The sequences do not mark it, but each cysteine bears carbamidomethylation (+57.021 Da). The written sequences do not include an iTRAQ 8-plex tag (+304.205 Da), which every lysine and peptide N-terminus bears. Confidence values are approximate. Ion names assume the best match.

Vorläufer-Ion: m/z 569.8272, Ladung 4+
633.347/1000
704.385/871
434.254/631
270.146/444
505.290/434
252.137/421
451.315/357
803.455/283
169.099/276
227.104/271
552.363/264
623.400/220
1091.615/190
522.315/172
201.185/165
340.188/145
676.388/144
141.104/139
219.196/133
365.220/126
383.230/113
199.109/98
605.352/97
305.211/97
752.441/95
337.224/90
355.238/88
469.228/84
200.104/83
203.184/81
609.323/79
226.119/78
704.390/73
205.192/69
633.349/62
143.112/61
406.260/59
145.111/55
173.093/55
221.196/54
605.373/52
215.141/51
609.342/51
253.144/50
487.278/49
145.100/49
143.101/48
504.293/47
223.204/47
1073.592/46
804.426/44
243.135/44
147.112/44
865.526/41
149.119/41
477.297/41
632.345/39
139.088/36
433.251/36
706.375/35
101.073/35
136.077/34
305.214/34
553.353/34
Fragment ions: 434.254 = b1; 505.290 = b2; 451.315 = y1; 803.455 = b5; 552.363 = y2; 623.400 = y3; 1091.615 = y7; 340.188 = int LPE; 676.388 = a4; 383.230 = int PATL; 605.352 = a3; 305.211 = whole tag; 752.441 = y4; 469.228 = int PELE; 609.323 = int PATLPE; 704.390 = b4; 633.349 = b3; 406.260 = a1; 487.278 = b2-18; 865.526 = y5; 477.297 = a2
Call: EAQAVPATLPELEATK, secure
Chemical formula: C87[13C]14H170N24[15N]2O32; Error: -3.9 ppm; Cleavages seen: 11 of 15; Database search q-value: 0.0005; Precursor neutral mass: 2275.280 Da; Residues whose order the peaks leave open: P6-L9, P10-E11

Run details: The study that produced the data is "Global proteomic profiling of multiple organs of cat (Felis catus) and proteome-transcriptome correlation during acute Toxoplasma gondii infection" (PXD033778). The sample was sourced from Felis catus. Sample conditions: time: 7 days post-infection. The peptides come from proteins digested with trypsin. The instrument used was TripleTOF 5600.